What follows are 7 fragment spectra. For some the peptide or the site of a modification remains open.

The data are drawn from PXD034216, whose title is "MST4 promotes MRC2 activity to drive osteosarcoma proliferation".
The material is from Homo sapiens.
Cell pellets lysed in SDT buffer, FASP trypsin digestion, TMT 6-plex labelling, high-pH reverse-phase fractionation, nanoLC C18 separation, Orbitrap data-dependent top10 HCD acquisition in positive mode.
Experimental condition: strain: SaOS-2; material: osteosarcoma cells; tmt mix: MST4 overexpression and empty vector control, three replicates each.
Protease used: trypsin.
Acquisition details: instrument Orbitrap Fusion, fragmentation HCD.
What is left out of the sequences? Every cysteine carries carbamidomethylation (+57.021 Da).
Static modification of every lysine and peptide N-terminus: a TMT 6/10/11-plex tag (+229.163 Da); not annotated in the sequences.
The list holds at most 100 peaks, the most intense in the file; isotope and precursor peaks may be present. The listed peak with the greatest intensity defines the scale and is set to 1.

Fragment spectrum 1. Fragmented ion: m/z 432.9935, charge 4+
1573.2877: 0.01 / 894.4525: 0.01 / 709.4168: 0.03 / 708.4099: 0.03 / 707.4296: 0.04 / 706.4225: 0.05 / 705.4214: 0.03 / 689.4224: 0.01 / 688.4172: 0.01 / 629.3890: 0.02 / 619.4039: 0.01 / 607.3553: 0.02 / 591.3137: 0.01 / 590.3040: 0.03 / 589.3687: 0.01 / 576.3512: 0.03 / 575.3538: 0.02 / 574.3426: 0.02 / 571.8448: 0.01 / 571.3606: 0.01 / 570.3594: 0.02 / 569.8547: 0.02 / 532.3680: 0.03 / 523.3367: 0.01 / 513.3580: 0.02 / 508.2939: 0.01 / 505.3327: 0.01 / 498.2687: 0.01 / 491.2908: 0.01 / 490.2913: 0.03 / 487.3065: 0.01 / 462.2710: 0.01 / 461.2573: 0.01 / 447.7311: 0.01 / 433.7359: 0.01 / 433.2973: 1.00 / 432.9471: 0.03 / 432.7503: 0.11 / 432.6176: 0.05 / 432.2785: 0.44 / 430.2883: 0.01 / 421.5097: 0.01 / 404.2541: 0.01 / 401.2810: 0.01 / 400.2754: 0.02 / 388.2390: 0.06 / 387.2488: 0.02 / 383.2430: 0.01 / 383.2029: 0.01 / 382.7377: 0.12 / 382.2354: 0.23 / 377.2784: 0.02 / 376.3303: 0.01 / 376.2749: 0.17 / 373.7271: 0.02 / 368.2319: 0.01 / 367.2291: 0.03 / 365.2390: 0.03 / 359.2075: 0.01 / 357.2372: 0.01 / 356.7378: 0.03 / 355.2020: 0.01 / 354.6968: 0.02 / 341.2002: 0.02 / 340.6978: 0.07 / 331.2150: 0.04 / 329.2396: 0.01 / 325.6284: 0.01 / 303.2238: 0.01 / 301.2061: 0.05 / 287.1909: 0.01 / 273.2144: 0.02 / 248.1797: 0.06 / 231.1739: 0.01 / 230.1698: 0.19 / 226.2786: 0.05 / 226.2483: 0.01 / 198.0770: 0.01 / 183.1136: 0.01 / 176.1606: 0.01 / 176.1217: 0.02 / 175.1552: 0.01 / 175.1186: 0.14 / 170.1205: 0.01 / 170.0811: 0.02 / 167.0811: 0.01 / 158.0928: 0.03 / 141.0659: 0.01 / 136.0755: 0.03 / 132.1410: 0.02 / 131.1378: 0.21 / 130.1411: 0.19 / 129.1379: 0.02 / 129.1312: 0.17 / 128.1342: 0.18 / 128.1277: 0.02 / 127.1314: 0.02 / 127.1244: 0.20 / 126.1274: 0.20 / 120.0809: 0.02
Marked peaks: none made
Possible identities: unknown

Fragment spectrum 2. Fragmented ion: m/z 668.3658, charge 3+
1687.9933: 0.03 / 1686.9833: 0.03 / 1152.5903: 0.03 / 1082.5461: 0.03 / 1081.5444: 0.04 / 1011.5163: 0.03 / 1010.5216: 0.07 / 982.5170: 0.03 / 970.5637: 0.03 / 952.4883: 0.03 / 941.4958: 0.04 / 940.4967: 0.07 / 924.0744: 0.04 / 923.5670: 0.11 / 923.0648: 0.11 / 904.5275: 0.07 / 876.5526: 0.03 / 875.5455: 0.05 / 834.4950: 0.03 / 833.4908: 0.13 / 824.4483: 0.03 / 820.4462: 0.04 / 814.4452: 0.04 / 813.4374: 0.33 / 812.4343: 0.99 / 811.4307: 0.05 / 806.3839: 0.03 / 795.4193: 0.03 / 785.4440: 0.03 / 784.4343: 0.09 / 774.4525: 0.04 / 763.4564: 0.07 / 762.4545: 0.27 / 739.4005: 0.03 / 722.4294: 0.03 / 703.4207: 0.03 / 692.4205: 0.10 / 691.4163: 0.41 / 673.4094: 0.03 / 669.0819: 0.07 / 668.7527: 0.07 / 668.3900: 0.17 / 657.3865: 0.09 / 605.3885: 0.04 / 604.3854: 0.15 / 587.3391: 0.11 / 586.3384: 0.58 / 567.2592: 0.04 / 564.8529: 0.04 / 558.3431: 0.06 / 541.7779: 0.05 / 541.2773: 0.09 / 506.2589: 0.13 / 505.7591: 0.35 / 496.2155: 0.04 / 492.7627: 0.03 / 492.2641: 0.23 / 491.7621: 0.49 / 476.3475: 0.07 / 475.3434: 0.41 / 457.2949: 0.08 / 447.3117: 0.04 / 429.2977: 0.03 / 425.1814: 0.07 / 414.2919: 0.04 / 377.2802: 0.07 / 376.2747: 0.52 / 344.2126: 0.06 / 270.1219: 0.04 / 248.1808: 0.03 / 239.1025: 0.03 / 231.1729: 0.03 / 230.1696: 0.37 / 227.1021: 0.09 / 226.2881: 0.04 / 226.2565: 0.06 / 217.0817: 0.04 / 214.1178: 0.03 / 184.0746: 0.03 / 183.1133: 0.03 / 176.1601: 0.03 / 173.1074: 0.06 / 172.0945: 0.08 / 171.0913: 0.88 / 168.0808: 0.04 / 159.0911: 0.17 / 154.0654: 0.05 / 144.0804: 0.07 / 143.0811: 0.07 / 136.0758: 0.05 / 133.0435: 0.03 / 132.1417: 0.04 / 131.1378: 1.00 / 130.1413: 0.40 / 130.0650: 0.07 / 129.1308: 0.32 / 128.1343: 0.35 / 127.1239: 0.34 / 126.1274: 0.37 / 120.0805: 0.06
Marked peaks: none made
Possible identities: no reliable match

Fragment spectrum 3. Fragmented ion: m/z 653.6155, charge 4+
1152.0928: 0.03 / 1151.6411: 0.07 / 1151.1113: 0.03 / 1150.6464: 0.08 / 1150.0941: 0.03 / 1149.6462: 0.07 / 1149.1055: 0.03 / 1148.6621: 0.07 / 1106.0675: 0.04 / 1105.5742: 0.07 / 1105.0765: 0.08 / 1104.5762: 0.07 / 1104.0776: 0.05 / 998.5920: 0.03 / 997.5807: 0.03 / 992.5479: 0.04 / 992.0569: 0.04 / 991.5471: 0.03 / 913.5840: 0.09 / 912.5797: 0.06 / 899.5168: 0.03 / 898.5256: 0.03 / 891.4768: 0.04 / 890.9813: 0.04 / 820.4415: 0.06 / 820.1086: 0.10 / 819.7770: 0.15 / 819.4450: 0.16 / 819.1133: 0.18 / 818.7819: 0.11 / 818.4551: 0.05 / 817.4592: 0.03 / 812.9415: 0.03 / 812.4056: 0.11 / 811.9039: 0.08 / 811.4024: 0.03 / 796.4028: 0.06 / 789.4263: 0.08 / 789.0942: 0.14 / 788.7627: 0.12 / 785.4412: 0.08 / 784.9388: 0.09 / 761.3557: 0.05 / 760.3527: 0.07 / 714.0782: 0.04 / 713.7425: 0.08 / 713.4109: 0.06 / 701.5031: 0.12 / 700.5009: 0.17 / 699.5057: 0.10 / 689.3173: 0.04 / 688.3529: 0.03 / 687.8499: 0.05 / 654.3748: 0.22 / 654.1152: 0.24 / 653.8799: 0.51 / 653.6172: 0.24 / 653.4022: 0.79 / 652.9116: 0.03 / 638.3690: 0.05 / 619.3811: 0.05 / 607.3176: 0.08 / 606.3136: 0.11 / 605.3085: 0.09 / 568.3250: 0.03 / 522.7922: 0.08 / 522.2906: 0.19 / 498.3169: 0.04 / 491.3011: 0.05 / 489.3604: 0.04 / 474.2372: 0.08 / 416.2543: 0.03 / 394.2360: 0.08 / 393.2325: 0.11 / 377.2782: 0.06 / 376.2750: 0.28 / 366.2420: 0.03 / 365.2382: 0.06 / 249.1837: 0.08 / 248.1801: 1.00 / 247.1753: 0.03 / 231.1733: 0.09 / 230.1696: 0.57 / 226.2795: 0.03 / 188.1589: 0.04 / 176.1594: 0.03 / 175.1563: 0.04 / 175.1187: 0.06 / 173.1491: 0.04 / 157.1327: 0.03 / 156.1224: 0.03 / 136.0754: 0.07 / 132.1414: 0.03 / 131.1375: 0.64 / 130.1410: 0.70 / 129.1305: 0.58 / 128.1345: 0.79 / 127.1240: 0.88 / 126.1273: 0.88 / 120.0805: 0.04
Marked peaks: none made
Possible identities: no peptide assigned

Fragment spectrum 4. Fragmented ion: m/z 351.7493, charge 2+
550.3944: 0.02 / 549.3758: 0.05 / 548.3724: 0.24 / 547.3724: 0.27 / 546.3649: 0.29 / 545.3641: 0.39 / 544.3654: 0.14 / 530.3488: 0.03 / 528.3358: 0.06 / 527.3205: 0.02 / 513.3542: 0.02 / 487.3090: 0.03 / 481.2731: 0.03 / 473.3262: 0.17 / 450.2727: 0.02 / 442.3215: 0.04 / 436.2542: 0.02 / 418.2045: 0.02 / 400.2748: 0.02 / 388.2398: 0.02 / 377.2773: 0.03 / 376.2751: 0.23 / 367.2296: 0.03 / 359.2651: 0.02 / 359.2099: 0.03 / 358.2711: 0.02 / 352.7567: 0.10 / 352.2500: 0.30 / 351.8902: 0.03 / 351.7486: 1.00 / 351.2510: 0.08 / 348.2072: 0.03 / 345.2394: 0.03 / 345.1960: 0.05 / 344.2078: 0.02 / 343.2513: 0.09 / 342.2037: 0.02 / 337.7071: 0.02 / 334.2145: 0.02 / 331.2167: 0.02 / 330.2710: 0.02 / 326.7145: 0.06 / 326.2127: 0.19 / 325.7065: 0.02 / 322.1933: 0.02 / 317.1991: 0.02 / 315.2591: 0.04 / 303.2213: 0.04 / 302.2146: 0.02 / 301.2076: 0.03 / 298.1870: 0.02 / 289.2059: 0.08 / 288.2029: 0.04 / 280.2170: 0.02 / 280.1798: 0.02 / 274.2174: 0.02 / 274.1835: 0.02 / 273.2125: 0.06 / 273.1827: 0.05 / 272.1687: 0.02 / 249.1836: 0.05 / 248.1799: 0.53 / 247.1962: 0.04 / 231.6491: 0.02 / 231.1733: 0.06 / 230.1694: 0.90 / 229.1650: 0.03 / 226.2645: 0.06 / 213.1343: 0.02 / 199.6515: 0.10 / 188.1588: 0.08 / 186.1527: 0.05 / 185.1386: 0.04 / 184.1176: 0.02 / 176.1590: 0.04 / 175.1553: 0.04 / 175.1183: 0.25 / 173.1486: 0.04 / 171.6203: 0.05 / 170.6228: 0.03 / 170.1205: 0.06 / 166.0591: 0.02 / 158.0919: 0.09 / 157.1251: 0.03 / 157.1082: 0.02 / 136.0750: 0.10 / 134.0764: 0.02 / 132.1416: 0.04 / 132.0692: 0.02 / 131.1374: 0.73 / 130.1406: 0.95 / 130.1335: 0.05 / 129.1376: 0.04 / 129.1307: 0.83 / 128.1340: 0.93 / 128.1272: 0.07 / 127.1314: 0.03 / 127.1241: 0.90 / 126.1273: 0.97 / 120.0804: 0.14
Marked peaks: none made
Possible identities: unidentified

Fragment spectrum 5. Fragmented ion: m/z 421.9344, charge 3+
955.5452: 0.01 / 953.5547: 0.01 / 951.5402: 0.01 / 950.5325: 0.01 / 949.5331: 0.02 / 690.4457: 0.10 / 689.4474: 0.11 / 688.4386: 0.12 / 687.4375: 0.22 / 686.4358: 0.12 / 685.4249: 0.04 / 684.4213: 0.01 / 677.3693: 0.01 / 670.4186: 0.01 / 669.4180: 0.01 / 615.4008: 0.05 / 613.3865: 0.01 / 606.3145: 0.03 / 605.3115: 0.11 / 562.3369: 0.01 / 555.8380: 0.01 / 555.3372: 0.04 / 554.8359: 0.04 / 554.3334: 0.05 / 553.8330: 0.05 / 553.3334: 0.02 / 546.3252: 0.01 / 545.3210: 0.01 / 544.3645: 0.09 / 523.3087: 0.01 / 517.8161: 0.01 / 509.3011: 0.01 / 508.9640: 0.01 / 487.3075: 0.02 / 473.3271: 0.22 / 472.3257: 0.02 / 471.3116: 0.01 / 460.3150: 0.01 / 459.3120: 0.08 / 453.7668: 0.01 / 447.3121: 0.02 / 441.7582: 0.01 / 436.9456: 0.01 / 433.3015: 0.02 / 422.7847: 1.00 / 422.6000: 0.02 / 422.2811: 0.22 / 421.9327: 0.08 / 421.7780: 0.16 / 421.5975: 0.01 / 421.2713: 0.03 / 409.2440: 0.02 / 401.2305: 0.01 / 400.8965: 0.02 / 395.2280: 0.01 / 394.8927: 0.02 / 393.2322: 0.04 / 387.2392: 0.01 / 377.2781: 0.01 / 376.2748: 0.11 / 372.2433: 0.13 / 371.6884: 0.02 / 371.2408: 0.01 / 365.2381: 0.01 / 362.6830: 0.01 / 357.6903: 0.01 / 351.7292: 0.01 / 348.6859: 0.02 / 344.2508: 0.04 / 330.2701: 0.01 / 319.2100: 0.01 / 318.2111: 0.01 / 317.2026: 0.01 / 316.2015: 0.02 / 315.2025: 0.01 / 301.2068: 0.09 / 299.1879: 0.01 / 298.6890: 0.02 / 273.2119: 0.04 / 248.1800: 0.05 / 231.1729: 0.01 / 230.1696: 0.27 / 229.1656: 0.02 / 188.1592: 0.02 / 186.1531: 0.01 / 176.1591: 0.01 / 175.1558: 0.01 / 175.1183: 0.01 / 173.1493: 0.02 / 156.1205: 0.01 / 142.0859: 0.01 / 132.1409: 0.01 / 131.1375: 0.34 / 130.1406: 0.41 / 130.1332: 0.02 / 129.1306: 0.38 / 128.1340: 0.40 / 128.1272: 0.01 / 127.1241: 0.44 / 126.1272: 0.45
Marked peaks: none made
Possible identities: none found

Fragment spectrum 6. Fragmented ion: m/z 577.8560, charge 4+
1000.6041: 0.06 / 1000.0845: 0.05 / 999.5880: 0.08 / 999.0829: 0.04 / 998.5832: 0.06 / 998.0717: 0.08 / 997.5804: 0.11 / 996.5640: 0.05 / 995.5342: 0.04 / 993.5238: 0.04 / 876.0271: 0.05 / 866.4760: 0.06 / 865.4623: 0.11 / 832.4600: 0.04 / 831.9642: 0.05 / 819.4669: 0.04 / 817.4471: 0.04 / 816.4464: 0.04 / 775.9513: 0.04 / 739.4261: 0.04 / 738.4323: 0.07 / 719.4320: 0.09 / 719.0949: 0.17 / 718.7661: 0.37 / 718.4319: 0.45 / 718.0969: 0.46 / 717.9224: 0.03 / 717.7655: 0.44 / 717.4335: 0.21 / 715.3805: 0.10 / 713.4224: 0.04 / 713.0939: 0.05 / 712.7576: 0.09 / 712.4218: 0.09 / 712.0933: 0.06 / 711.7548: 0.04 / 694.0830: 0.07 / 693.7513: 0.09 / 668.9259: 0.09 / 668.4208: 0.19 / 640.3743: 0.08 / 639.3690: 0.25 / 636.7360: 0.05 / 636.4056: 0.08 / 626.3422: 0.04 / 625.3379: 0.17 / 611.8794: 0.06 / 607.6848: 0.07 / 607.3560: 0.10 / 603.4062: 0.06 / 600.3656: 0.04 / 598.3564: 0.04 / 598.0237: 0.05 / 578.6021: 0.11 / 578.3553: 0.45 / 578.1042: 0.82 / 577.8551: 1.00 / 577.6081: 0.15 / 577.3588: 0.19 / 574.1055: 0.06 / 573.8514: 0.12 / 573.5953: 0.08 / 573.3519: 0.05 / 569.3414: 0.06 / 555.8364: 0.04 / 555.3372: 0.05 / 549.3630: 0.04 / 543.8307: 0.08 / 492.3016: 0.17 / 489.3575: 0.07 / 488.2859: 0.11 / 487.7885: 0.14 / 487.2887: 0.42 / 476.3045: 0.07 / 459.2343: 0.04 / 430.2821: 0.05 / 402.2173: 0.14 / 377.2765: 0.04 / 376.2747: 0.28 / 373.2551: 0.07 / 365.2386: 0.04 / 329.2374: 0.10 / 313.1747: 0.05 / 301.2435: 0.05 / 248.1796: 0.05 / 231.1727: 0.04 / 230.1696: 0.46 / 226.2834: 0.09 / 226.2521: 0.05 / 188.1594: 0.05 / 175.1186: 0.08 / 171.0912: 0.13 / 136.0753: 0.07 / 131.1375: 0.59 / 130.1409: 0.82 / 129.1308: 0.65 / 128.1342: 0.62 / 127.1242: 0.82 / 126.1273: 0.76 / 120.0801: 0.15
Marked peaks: none made
Possible identities: not identified

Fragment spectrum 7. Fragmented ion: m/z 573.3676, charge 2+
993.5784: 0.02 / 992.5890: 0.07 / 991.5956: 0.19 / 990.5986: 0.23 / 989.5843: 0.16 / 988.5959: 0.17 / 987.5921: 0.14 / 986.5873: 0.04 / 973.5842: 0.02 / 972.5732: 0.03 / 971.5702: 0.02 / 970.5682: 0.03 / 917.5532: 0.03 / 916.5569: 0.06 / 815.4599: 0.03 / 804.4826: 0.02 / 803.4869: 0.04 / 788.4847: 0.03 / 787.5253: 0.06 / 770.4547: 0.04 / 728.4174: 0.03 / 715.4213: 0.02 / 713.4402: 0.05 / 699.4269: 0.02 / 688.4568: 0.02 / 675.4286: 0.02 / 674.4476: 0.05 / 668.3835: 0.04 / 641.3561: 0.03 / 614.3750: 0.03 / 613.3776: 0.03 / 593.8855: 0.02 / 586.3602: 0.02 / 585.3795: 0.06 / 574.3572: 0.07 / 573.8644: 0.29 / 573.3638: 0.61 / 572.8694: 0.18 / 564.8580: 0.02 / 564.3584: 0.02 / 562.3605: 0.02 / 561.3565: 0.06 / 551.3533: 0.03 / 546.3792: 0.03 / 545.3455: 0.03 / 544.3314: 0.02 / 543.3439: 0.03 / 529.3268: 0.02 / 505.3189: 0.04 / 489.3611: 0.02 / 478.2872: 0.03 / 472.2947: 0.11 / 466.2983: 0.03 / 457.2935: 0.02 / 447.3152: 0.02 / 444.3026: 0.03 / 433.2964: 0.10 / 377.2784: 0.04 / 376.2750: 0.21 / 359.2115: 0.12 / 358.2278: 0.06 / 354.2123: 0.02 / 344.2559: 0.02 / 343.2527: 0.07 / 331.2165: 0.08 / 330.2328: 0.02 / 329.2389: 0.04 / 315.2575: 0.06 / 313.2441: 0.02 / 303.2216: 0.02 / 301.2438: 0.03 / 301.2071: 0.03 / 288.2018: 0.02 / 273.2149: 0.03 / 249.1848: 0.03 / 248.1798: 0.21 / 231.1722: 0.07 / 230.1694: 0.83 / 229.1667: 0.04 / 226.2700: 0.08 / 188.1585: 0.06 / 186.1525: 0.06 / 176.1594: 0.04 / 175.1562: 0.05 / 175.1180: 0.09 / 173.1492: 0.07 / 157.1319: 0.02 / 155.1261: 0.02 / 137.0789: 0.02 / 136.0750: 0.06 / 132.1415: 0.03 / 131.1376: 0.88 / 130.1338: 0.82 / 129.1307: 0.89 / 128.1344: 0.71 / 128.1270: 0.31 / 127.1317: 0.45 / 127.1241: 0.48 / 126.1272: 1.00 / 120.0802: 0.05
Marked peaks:
- 376.2750: y1+ +K
- 433.2964: y2+ +G
- 546.3792: y3+ +L
- 675.4286: y4+ +E
- 803.4869: y6+ +GA
- 343.2527: b1+ +L
- 713.4402: b5+
- 770.4547: b6+ +G
- 315.2575: a1+
- 564.3584: parent-H2O++
- 230.1694: intact tag
- 126.1272: reporter ion
- 127.1241: reporter ion
- 127.1317: reporter ion
- 128.1270: reporter ion
- 128.1344: reporter ion
- 129.1307: reporter ion
- 130.1338: reporter ion
- 131.1376: reporter ion
- 132.1415: reporter ion isotope
- 231.1722: intact tag isotope
- 344.2559: b1+ isotope
- 377.2784: y1+ isotope
- 564.8580: parent-H2O++ isotope
Possible identities:
#1 LGAELGK | 60%